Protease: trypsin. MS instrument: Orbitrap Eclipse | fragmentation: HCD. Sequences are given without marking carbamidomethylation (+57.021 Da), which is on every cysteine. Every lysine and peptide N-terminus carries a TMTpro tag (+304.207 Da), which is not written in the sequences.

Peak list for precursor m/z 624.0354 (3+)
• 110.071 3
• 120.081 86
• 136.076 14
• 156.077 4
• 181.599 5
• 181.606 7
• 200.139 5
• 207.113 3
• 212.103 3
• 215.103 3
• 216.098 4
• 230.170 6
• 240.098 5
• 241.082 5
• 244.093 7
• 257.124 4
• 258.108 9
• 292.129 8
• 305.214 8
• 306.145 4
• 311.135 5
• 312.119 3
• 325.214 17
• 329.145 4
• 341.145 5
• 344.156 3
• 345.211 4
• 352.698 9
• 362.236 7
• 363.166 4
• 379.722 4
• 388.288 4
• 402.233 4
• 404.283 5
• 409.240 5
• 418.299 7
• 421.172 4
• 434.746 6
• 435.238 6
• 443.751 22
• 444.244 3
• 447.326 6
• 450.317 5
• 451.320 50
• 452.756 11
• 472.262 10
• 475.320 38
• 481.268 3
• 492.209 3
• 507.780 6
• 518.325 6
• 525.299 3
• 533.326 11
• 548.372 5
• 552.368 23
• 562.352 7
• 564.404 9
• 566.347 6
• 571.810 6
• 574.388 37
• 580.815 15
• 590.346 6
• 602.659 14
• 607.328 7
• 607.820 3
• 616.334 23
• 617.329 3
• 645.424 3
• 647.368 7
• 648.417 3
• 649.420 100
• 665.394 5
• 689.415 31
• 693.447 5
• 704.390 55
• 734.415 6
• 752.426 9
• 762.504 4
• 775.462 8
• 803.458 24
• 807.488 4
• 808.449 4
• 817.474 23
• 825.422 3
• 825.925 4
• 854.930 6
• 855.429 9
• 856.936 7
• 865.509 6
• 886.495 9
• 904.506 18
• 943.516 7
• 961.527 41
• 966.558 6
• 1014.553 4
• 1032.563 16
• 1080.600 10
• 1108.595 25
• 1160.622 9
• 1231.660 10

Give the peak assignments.
451.320  y1
552.368  y2
649.420  y3
325.214  y3^2
762.504  y4
418.299  b1
533.326  b2
647.368  b3
704.390  b4
803.458  b5
904.506  b6
961.527  b7
1108.595  b8
886.495  b6-H2O
943.516  b7-H2O
775.462  a5
1080.600  a8
306.145  TGF internal
120.081  F immonium
305.214  tag ion

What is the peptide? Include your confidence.
LDNGVTGFIPTK [99%]

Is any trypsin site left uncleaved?
It has none.

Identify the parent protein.
Transcription elongation factor SPT6 (Supt6h, Q62383), residues 1232 to 1243 (other genes whose proteins hold it: 1).

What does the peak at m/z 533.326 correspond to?
m/z 533.326 is b2: the first 2 residues (LD), charge 1+.